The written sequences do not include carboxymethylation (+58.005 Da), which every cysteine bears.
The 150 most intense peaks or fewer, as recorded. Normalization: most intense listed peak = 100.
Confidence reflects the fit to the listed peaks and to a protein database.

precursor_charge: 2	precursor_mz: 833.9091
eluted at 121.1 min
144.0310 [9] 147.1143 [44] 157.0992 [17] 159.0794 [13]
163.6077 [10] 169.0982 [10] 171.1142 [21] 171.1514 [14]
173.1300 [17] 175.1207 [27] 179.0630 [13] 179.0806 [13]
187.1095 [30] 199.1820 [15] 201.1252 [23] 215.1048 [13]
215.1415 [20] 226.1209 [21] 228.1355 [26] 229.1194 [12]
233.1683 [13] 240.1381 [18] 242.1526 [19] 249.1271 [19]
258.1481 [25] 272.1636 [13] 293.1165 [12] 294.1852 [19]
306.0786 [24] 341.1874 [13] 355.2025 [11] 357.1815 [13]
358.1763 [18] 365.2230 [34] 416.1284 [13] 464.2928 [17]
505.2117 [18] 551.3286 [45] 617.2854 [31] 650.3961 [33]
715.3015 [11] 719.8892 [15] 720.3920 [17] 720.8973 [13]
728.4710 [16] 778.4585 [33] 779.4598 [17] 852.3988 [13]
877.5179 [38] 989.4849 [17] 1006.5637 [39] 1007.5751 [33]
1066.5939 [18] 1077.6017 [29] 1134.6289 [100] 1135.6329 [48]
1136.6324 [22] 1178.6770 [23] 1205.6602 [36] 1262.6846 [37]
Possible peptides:
* GVSCGAGAEVQVSVAFK (near certain)
PTMs: only the fixed ones; Chemical formula: C71H115N19O25S; Monoisotopic mass: 1665.8032 Da; Share of listed intensity explained: 64%; Bonds covered: 14 of 16; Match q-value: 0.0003; Measured neutral mass: 1665.804 Da; Order not shown by the fragments: G1-V2, S3-C4
Peak identities:
  147.1143 y1
  157.0992 b2
  169.0982 internal-VS-H2O
  171.1142 internal-VA
  187.1095 internal-VS
  201.1252 internal-EV-CO
  226.1209 b3-H2O
  228.1355 internal-VQ
  229.1194 internal-EV
  240.1381 internal-SVA-H2O
  258.1481 internal-SVA
  294.1852 y2
  306.0786 internal-SCG
  357.1815 internal-EVQ
  365.2230 y3
  464.2928 y4
  551.3286 y5
  650.3961 y6
  778.4585 y7
  779.4598 y7 isotope
  877.5179 y8
  1006.5637 y9
  1007.5751 y9 isotope
  1077.6017 y10
  1134.6289 y11
  1135.6329 y11 isotope
  1136.6324 y11 2nd isotope
  1205.6602 y12
  1262.6846 y13

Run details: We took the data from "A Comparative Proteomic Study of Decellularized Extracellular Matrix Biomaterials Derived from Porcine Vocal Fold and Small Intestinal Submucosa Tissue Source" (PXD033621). The material is from Sus scrofa. Vocal fold dECM made by NaCl lysis, nuclease and isopropanol washes, then cryomilling. Lysates run as a single stacking gel band, reduced with DTT, alkylated with iodoacetic acid, trypsin digested. Nano-LC C18 3 h gradient, Orbitrap Fusion, HCD top speed. Experimental condition: material: small intestinal submucosa; treatment: decellularized (commercial). Digested with trypsin. Note that the instrument was Orbitrap Fusion.